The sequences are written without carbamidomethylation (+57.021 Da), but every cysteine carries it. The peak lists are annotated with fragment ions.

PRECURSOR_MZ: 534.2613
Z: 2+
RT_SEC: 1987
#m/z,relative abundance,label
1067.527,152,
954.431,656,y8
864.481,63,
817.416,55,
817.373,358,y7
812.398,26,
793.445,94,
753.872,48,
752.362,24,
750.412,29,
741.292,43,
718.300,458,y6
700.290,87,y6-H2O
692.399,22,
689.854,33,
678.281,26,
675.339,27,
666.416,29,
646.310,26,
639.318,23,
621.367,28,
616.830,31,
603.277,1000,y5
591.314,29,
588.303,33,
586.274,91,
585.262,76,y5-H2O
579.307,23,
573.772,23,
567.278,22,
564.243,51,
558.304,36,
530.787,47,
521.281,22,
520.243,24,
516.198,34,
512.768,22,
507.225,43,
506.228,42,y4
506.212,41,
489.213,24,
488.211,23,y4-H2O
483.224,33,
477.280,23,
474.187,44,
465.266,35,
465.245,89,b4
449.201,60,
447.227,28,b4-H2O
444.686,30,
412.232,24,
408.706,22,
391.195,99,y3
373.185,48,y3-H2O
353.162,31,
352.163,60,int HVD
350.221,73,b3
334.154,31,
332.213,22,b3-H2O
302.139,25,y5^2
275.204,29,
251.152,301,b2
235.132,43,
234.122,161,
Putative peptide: LHVDPDN(-17.03)FK
Match probability: 75%
Alternatives: other (confidence 25%)
Observed mass: 1066.508 Da

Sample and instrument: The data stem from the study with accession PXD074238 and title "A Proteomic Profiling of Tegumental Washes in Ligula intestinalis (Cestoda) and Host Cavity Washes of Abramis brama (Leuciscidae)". Sample details: extract: PBS wash with protease inhibitors. Protein digestion was performed with trypsin. Recorded on timsTOF Pro.